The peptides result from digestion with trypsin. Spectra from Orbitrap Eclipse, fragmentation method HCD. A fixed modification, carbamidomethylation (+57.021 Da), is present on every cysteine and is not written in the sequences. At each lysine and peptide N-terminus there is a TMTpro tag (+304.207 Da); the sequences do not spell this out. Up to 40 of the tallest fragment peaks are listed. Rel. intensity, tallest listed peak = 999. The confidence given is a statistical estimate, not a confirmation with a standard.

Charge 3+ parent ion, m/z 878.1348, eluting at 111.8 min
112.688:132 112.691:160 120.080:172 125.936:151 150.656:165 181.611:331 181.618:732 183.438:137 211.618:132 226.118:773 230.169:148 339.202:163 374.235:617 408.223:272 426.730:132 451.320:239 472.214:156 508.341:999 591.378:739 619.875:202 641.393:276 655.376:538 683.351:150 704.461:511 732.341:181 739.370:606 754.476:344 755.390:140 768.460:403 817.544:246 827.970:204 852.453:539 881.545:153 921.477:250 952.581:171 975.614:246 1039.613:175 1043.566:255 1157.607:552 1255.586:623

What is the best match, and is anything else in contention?
S[Phospho]PGLLSSDNPQLSALLM[Oxidation]GK
Conf.: secure, 99%

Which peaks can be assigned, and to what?
451.320 (y1), 508.341 (y2), 655.376 (y3), 768.460 (y4), 881.545 (y5), 952.581 (y6), 1039.613 (y7), 472.214 (b1), 739.370 (b4), 852.453 (b5), 1255.586 (b9), 591.378 (y3-CH4SO), 704.461 (y4-CH4SO), 817.544 (y5-CH4SO), 975.614 (y7-CH4SO), 641.393 (b4-H3PO4), 754.476 (b5-H3PO4), 921.477 (b6-H2O), 1043.566 (b8-H3PO4), 1157.607 (b9-H3PO4), 226.118 (internal PQ), 339.202 (internal PQL)

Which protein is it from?
Lysine-specific demethylase 6A (KDM6A, O15550), residues 769 to 787.